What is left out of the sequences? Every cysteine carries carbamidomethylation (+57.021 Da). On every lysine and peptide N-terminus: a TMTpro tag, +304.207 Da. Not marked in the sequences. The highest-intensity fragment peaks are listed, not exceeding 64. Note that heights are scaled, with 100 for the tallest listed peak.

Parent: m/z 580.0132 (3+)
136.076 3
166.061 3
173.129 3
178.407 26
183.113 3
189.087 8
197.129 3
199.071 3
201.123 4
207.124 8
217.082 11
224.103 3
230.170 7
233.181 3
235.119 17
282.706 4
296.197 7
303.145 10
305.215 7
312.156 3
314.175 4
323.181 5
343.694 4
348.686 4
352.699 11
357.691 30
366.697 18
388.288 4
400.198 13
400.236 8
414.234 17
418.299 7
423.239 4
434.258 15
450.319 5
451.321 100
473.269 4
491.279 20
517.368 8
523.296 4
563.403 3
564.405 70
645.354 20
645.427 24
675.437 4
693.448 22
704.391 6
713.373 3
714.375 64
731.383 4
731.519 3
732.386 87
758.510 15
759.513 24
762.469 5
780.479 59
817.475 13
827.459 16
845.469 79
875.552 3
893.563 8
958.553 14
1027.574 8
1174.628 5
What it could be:
* EGPGSLLSELK: 0.99
Mods: only the fixed ones
Monoisotopic mass: 1737.0169 Da
Error: +0.5 ppm
Share of listed intensity explained: 68%
Bonds covered: 9 of 10
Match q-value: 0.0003
Organism: Homo sapiens
Cleavage: one end was not made by the enzyme
Stretches of unproven order: P3-G4
Assigned peaks: int SL-CO at 173.13, int SL-H2O at 183.11, int SE-CO at 189.09, int SE-H2O at 199.07, int SL at 201.12, int SE at 217.08, y2++ at 282.71, intact tag at 305.22, b1 at 434.26, y1 at 451.32, b2-H2O at 473.27, b2 at 491.28, y2 at 564.41, b4 at 645.35, y3-H2O at 675.44, y3 at 693.45, a5 at 704.39, b5-H2O at 714.38, b5 at 732.39, y4-H2O at 762.47, y4 at 780.48, a6 at 817.48, b6-H2O at 827.46, b6 at 845.47, y5-H2O at 875.55, y5 at 893.56, b7 at 958.55, b8-H2O at 1027.57, b9 at 1174.63

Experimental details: Species of origin: Homo sapiens. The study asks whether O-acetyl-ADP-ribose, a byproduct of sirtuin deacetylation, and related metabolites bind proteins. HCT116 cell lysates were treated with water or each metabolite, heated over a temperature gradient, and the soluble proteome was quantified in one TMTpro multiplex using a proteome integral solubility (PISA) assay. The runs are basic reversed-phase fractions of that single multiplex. Recorded for this sample: strain: HCT116; material: cell lysate; extract: soluble fraction after 48-58 °C heat gradient; multiplexed treatments: water control, O-acetyl-ADP-ribose, ADP-ribose, nicotinamide, NAD, AMP (1 mM each). Digested with trypsin. MS/MS on Orbitrap Fusion Lumos, fragmentation by HCD.